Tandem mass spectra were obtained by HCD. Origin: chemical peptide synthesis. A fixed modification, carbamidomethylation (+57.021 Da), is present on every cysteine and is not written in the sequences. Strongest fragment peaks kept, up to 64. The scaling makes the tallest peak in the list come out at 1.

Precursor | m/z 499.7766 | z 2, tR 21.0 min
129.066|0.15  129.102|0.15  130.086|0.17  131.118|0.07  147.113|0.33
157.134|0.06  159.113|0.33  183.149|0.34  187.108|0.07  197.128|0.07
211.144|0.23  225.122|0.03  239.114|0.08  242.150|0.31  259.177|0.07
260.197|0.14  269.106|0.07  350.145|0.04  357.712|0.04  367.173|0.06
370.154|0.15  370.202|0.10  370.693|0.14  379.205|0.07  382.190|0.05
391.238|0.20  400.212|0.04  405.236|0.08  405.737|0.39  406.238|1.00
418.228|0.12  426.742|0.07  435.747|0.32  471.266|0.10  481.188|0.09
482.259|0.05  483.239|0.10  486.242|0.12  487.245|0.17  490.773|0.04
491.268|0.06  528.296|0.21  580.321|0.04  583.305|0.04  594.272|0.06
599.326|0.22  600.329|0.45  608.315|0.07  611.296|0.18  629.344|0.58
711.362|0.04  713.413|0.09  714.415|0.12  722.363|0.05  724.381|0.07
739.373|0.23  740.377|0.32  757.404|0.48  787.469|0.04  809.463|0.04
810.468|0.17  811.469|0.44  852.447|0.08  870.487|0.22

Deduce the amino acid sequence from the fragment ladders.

The precursor at m/z 499.7766 with charge 2+ has a neutral mass of 997.539 Da.

y series (read from the C-terminus; start 19.018, water plus a proton):
y1 147.113: +128.095 = K
y2 260.197: +113.084 = L/I
y3 391.238: +131.041 = M
y4 528.296: +137.058 = H
y5 629.344: +101.048 = T
y6 757.404: +128.060 = Q
y7 870.487: +113.083 = L/I
Between the last y ion and the whole peptide (MH+): 128.06 = maybe Q, or A + G; order not shown

The b series is read from the N-terminus and starts from a proton (1.007):
b(n) 129.066: +128.059 = maybe Q, or A + G; order not shown
b(n) 242.150: +113.084 = L/I
b(n) 608.315: +366.165 = a gap that this step does not resolve
b(n) 852.447: +244.132 = maybe F + P, or L/I + M; order not shown
Last b ion to whole peptide (MH+, less water): 128.09 = K

That gives <gap 128.059>LQTHMLK; these steps do not settle the rest. Leu and Ile weigh the same, so both are written L.

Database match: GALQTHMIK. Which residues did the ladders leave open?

128.059 = GA (calculated 128.059)
The whole peptide comes to 997.538 Da, against 997.539 measured.

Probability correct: 0.99
Matched peaks: 129.066 b2, 129.102 y1-H2O, 130.086 y1-NH3, 147.113 y1, 242.150 b3, 260.197 y2, 367.173 int. QTH, 370.154 int. THM, 370.693 y6-NH3++, 379.205 y6++, 382.190 int. HMI, 391.238 y3, 426.742 y7-H2O++, 435.747 y7++, 471.266 y8++, 483.239 int. THMI, 490.773 p-H2O++, 491.268 p-NH3++, 528.296 y4, 580.321 a6, 608.315 b6, 629.344 y5, 740.377 y6-NH3, 757.404 y6, 852.447 b8, 870.487 y7